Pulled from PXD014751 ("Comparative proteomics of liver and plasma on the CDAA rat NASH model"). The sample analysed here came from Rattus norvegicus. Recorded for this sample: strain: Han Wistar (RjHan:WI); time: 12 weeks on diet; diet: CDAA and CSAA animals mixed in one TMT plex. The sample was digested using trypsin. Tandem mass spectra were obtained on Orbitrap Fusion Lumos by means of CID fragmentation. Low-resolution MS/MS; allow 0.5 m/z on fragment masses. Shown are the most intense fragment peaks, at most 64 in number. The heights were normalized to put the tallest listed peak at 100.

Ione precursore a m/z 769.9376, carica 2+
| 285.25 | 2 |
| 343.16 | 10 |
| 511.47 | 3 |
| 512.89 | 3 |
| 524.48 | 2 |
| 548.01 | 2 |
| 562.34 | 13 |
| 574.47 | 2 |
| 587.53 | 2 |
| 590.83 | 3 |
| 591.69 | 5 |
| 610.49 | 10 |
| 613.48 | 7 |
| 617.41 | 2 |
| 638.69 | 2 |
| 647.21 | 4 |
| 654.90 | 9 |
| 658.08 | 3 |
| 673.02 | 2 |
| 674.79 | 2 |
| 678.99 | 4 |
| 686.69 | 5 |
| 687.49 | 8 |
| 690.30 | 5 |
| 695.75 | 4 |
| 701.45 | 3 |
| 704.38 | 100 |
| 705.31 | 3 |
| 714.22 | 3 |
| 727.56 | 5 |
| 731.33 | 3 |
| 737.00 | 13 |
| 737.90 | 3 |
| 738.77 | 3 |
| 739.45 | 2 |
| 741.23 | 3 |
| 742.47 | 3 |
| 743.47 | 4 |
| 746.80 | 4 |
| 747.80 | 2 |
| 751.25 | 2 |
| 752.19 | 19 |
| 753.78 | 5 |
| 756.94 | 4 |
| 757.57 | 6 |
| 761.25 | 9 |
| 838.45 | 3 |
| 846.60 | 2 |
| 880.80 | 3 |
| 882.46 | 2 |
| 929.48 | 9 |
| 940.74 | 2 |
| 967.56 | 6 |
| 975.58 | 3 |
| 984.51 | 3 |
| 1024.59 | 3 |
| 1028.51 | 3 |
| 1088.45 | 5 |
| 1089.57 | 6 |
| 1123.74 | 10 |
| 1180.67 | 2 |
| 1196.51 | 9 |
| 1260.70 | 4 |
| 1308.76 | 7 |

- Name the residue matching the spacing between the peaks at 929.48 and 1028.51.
  Gap 99.03: valine (V), residue mass 99.07.

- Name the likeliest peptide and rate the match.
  {"(tmt)-LPAVGGNEGVGQVI": "99%"}

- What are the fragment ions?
  1123.74 b(10), 343.16 b(1), 610.49 b(4), 761.25 parent-H2O^2, 929.48 y(10), 1196.51 y(13), 1308.76 b(12), 967.56 b(8), 838.45 b(7), 1028.51 y(11), 1024.59 b(9), 701.45 y(7), 511.47 b(3), 1180.67 b(11)